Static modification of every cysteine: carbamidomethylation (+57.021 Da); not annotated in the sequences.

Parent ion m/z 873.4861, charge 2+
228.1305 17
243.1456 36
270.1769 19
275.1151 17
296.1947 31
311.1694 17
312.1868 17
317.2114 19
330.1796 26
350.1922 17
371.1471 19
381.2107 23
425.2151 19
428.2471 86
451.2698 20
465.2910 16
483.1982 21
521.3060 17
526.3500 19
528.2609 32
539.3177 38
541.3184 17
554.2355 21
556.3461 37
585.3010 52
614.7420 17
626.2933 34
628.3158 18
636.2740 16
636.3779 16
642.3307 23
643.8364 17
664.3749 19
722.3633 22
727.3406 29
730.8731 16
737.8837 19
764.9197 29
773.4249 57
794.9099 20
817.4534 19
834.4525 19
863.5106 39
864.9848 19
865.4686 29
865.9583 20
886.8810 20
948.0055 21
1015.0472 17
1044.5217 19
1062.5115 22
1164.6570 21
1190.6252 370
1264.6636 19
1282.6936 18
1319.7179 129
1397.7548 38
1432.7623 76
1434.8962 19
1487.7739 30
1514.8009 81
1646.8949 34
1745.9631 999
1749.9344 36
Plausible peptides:
1) VTLNKPCAPTVTFGIK | 90%
PTMs: only the fixed ones | Calculated mass: 1744.9546 Da | Error: +1.8 ppm | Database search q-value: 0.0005 | From protein: Ciliary microtubule associated protein 1A (Cimap1a, Q920N1) | Protein's organism: Mus musculus | Precursor neutral mass: 1744.958 Da | Stretches of unproven order: P6-T12, F13-K16
What each peak is: prec 1745.9631, y11 1190.6252, b4 428.2471, y13 1432.7623, y14²⁺ 773.4249, b5-NH3 539.3177, b5 556.3461, int PCAPTV 626.2933, y15 1646.8949, b3-H2O 296.1947, y14-NH3²⁺ 764.9197, b12-H2O 1264.6636, b12 1282.6936, b6-NH3 636.3779

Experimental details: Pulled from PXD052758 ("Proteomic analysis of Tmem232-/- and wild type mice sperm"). Taxon: Mus musculus. Sample details: material: sperm from caudal epididymis; time: 8 weeks old; multiplexed genotypes: Tmem232 knockout and wild type. Peptides were produced with trypsin as the protease. Data were collected on timsTOF Pro. Fragment peaks have been charge-reduced to 1+ wherever their charge could be determined.